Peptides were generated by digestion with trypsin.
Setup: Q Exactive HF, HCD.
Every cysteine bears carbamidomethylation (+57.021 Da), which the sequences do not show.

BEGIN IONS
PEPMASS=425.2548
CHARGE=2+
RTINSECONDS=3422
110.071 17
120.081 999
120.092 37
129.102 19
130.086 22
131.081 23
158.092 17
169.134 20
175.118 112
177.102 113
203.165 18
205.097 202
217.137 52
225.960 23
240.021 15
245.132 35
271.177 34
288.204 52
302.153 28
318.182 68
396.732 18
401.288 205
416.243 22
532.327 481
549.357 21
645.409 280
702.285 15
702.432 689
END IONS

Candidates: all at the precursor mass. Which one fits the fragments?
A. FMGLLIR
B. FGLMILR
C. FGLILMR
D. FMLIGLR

B, FGLMILR.

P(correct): 99%
Ions assigned:
120.081 imm F
702.432 y6
532.327 y4
645.409 y5
401.288 y3
205.097 b2
177.102 a2
175.118 y1
318.182 b3
288.204 y2
217.137 int. LM-CO
245.132 int. LM
271.177 y2-NH3
302.153 int. GLM
158.092 y1-NH3